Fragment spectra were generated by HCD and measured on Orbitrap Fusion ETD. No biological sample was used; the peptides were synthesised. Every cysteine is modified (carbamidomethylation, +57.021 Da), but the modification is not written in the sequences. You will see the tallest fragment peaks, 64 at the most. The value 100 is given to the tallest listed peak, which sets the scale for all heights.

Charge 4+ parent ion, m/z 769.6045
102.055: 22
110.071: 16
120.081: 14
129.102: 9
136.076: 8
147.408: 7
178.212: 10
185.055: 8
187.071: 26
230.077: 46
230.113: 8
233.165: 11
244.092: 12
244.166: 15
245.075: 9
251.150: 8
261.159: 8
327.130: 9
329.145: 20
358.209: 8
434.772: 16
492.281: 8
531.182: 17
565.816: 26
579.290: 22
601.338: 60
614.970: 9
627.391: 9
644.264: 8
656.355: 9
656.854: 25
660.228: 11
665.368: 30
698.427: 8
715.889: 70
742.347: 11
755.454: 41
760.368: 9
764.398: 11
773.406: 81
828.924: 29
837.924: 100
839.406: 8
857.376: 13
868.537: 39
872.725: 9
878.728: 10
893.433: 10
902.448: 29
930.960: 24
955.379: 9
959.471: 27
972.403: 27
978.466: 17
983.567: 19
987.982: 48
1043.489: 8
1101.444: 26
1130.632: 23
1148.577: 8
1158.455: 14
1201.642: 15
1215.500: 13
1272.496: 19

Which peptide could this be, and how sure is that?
{"DNVIHYDDEGGGEEDTQAFDIGALRNPK": "almost certain"}

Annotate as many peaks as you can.
E immonium = 102.055; H immonium = 110.071; F immonium = 120.081; y1-18 = 129.102; Y immonium = 136.076; int(EG) = 187.071; b2 = 230.077; int(TQ) = 230.113; int(EGG) = 244.092; y2 = 244.166; int(DE) = 245.075; int(IH) = 251.150; b3 = 329.145; y3 = 358.209; y8(2+) = 434.772; y9(2+) = 492.281; int(HYDD) = 531.182; y10(2+) = 565.816; b5 = 579.290; y11(2+) = 601.338; y5 = 627.391; y12-18(2+) = 656.355; y12-17(2+) = 656.854; y12(2+) = 665.368; y6 = 698.427; y13(2+) = 715.889; b6 = 742.347; y7 = 755.454; y14-18(2+) = 764.398; y14(2+) = 773.406; y15-18(2+) = 828.924; y15(2+) = 837.924; b7 = 857.376; y8 = 868.537; y24(3+) = 878.728; y16-18(2+) = 893.433; y16(2+) = 902.448; y17(2+) = 930.960; b8-17 = 955.379; y18(2+) = 959.471; b8 = 972.403; y9 = 983.567; y19(2+) = 987.982; y20-18(2+) = 1043.489; b9 = 1101.444; y10 = 1130.632; b10 = 1158.455; b11 = 1215.500; b12 = 1272.496

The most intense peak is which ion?
m/z 837.924: y15(2+), the last 15 residues (EDTQAFDIGALRNPK), charge 2+.

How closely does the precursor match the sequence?
theoretical_mz=769.6036; error=+1.2 ppm.